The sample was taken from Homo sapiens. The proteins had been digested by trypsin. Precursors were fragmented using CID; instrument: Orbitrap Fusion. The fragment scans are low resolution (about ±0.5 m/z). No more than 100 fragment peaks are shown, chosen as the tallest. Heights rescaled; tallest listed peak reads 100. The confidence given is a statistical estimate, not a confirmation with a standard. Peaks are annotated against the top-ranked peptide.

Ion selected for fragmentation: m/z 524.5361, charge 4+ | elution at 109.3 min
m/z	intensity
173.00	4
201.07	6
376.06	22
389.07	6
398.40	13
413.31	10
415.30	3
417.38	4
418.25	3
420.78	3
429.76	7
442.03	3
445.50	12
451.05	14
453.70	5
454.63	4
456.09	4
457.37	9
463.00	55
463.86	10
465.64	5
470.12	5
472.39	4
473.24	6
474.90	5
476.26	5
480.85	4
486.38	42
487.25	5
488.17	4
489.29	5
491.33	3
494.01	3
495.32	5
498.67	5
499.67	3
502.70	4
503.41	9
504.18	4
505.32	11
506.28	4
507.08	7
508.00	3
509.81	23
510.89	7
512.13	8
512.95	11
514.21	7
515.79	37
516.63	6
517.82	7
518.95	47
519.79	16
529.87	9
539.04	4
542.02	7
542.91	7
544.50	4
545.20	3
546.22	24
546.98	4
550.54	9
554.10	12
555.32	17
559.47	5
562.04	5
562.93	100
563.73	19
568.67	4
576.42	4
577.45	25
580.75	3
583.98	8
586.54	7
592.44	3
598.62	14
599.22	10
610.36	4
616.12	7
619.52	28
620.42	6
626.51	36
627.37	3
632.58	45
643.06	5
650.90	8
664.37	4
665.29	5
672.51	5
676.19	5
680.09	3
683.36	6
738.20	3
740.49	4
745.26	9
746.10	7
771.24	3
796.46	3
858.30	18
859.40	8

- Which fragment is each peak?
  398.40 = y5(2+) | 463.00 = y6(2+) | 562.93 = y8(2+) | 619.52 = y9(2+) | 413.31 = y9(3+) | 451.05 = y10(3+) | 632.58 = y15(3+) | 201.07 = b2 | 545.20 = b5 | 745.26 = b7 | 858.30 = b8 | 486.38 = b9(2+) | 529.87 = b10(2+) | 650.90 = b12(2+) | 599.22 = b6-17 | 577.45 = b11-18(2+) | 859.40 = b8+i

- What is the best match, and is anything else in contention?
  SLQDTAELLSLENHPAK(tmt) (confident)

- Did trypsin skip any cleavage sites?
  Zero.

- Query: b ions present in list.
  b2, b5, b7, b8, b9, b10 and b12.

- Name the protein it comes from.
  Microtubule-actin cross-linking factor 1, isoforms 1/2/3/4/5 (MACF1, Q9UPN3), residues 738 to 754.